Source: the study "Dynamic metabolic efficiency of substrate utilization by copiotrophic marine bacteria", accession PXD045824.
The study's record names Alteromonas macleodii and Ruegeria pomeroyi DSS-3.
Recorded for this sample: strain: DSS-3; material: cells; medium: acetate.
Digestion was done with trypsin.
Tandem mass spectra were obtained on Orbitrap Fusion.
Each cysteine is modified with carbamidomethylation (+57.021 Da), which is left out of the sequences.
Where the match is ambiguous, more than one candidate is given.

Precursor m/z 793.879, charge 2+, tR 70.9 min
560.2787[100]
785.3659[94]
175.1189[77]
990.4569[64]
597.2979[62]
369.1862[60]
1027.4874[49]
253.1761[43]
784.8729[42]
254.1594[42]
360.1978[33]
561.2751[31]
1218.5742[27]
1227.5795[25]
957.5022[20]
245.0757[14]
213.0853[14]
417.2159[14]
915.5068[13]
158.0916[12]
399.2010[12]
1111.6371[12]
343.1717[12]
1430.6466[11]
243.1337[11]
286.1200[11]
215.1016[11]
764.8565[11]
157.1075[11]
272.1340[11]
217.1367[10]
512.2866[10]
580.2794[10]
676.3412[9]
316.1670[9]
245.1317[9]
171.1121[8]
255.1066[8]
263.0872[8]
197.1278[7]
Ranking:
1. RPDLDFAPDAEANR (99%)
Formula: C67H103N21O24 | Theoretical neutral mass: 1585.7485 Da | Explained intensity: 75% | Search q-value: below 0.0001 | Protein: MOSC domain protein (SPO0531, Q5LW12) | Protein's organism: Ruegeria pomeroyi
Ion assignments: {"y5": 560.2787, "parent-NH3²⁺": 785.3659, "y1": 175.1189, "y9": 990.4569, "b5": 597.2979, "b3": 369.1862, "b9": 1027.4874, "parent-H2O²⁺": 784.8729, "b2": 254.1594, "y3": 360.1978, "y11": 1218.5742, "b11": 1227.5795, "internal PD": 213.0853, "y1-NH3": 158.0916, "b7-H2O²⁺": 399.2010, "y3-NH3": 343.1717, "y13": 1430.6466, "y1-H2O": 157.1075, "y2-NH3": 272.1340, "b5-NH3": 580.2794, "internal FAP": 316.1670}